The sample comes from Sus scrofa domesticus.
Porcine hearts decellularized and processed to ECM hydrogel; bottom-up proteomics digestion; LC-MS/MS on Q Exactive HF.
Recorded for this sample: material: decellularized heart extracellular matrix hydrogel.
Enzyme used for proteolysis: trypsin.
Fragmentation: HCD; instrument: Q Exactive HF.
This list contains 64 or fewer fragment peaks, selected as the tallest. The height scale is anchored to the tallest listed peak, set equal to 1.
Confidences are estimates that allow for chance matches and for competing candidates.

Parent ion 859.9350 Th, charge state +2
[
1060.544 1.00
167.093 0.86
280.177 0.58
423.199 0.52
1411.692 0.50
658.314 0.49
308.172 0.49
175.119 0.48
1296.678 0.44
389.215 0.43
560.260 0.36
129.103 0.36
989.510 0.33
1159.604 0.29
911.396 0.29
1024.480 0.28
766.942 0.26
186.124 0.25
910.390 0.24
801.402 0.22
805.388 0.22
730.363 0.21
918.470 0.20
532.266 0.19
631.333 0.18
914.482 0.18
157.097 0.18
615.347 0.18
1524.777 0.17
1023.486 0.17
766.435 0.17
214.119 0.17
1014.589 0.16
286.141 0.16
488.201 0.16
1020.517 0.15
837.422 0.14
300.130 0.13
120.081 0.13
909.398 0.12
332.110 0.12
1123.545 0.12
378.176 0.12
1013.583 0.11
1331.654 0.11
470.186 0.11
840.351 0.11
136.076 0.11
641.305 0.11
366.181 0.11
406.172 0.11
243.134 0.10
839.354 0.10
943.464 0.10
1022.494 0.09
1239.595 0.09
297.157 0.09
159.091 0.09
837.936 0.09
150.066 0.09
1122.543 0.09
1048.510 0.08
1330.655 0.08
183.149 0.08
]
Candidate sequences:
* [Carbamidomethyl]-HLDHVAALFPGDVDR: 0.75
* H[Carbamidomethyl]LDHVAALFPGDVDR: 0.15
Too few site-determining ions to place the modification firmly.
Measured neutral mass: 1717.855 Da
Peak assignments (top candidate): 120.081 -> immonium F; 167.093 -> a1; 175.119 -> y1; 280.177 -> a2; 308.172 -> b2; 389.215 -> y3; 423.199 -> b3; 532.266 -> a4; 560.260 -> b4; 658.314 -> y6; 730.363 -> b6; 801.402 -> b7; 805.388 -> y7; 914.482 -> b8; 918.470 -> y8; 989.510 -> y9; 1060.544 -> y10; 1159.604 -> y11; 1296.678 -> y12; 1330.655 -> b12; 1331.654 -> b12 isotope; 1411.692 -> y13; 1524.777 -> y14